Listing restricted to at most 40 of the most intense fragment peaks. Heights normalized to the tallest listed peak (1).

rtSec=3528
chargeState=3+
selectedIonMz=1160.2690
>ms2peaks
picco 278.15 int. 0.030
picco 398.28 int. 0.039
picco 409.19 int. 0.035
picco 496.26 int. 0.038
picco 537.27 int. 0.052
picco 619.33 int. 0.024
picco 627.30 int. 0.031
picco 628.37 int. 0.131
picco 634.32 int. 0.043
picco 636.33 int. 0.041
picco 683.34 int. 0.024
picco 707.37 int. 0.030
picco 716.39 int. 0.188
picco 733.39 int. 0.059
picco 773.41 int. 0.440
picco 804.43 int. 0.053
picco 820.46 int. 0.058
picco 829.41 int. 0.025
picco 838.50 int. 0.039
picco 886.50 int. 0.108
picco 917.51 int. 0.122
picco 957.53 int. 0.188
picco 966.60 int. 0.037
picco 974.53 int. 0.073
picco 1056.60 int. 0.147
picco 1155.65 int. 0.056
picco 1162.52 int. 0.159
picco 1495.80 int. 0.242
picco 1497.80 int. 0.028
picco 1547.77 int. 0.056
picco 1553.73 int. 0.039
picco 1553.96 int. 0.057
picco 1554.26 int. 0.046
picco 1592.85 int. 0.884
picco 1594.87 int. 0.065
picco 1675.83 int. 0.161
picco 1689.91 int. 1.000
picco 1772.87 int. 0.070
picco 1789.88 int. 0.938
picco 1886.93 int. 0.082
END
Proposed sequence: KGLVTEPLKEYC[+57.0215]EQNPPPNEVVAIGPPIMMK
P(correct): 0.99
PTMs: carbamidomethylation on C12
Molecular formula: C155H252N38O46S3
Intensity explained: 84%
Bond coverage: 17 of 30
Protein: Sulfide dehydrogenase subunit beta (sudB, A0A0B7GTU7)
Annotation: {"1689.91": "y16", "1789.88": "b15", "1592.85": "y15", "773.41": "y7", "1495.80": "y14", "716.39": "y6", "957.53": "y9", "1675.83": "b14", "1056.60": "y10", "628.37": "b6", "886.50": "y8", "1886.93": "b16", "1772.87": "b15-NH3", "1547.77": "b13", "537.27": "int(PPNEV)", "634.32": "int(PPPNEV)", "636.33": "int(PPNEVV)", "838.50": "b8", "398.28": "b4", "966.60": "b9", "409.19": "y3", "278.15": "y2", "829.41": "b14-H2O++", "619.33": "y5"}

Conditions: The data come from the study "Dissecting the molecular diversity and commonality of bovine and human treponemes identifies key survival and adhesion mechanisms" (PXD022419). The digest was prepared with trypsin. Data were collected on Q Exactive.